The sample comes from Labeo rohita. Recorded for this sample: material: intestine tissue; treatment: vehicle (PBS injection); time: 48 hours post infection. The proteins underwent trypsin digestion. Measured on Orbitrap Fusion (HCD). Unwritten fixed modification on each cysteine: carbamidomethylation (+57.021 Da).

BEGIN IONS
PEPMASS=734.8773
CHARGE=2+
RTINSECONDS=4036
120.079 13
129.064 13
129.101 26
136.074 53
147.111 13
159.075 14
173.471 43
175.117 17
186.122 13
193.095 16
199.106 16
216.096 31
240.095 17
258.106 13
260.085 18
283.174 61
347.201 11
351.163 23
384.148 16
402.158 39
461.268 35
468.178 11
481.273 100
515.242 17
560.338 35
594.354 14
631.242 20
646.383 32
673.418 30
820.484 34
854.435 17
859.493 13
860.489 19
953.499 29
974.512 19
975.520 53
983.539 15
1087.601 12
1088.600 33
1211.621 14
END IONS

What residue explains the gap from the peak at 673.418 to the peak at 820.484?
The two peaks differ by 147.066; this matches phenylalanine (F), residue mass 147.068.

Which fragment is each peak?
imm Y	136.074
y4	461.268
y5	560.338
y7	820.484
y6	673.418
y1-H2O	129.101
b5-H2O	631.242
b2-H2O	240.095
y8	983.539
y10	1211.621
imm F	120.079
b2	258.106
y1	147.111
b4-H2O	468.178

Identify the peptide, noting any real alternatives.
EQNNYFIVSNLK
Match probability: 99%